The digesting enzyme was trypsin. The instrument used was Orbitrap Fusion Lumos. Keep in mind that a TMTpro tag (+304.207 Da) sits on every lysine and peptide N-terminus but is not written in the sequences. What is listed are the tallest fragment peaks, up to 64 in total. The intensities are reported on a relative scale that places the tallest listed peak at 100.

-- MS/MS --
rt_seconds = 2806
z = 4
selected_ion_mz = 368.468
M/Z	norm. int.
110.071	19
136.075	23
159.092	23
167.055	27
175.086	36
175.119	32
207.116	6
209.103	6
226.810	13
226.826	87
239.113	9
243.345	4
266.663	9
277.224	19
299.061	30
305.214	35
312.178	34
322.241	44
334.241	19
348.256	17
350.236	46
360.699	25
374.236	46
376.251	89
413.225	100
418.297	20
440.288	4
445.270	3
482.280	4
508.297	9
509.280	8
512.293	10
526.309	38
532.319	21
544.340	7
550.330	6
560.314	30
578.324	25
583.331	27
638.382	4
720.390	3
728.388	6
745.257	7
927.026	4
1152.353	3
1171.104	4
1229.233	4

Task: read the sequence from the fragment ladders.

The precursor m/z of 368.468 at charge 4+ translates to a neutral mass of 1469.843 Da.

y series from the C-terminal end, starting value H2O + H+ (19.018):
y1 175.119: +156.101 = R
y2 312.178: +137.059 = H
y3 413.225: +101.047 = T
y4 512.293: +99.068 = V
y5 583.331: +71.038 = A
y6 720.390: +137.059 = H
Difference between MH+ and the last y ion: 750.46 = an unassigned stretch

Beginning at a proton (1.007), read the b ions from the N-terminus:
b1 418.297: +417.290 = L/I with the terminal +304.21
b3 638.382: +220.085 = a gap that may be G + Y (this step gives no order)

Between the cleavages of b 638.382 and y 720.390, by the precursor mass: 113.09 = L/I

Reading, N- to C-terminus: L[gap 220.085]LHAVTHR (unresolved stretches are given as masses). L = Leu or Ile.

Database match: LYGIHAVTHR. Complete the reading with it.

YG accounts for the 220.085 gap (calc. 220.085).
Total: 1469.843 Da calculated, 1469.843 Da from the precursor.

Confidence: 0.99
Peaks accounted for:
ion	m/z
y1	175.12
y2	312.18
y3	413.23
y3(2+)	207.12
y4	512.29
y5	583.33
y6	720.39
y6(2+)	360.70
b1	418.30
b3	638.38
immonium H	110.07
immonium Y	136.08
whole tag	305.21